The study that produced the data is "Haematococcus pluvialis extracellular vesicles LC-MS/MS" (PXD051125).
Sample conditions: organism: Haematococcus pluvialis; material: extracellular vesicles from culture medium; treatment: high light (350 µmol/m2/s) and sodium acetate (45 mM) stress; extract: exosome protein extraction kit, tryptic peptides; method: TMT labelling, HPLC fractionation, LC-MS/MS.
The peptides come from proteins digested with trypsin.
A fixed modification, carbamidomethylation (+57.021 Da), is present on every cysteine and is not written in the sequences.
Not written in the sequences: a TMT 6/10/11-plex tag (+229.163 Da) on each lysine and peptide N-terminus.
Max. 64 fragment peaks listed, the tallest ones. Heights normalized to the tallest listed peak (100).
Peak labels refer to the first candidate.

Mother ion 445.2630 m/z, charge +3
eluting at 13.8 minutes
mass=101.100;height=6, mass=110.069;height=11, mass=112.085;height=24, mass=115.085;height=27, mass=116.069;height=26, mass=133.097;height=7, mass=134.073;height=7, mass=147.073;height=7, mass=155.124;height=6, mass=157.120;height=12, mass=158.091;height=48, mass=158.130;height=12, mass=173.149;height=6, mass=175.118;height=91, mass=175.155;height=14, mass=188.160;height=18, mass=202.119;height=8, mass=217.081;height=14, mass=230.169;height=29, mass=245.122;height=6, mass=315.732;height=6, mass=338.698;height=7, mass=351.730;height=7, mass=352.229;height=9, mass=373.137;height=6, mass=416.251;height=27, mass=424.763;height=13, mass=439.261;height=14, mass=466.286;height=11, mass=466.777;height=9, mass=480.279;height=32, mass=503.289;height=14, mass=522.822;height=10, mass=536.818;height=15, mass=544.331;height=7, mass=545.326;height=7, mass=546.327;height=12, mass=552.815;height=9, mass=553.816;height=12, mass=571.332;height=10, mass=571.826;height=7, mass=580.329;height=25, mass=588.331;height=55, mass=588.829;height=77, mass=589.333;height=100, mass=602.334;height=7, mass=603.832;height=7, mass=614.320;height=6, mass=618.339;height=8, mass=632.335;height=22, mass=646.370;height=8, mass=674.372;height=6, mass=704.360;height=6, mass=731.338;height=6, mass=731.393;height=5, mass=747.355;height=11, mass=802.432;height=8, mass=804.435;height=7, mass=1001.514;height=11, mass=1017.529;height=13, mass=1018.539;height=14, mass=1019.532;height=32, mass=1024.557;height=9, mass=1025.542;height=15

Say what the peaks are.
175.118  y1 +R
503.289  y4 +QLS
632.335  y5 +E
747.355  y6 +D
351.730  b2++ +KD
416.251  b3++ +E
480.279  b4++ +Q
536.818  b5++ +L
580.329  b6++ +S
158.091  y1-NH3
245.122  y2-NH3
614.320  y5-H2O
571.332  b6-H2O++
571.826  b6-NH3++
439.261  precursor-H2O+++
112.085  R-NH3 immonium
230.169  whole tag

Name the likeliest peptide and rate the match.
KDEQLSR [99%]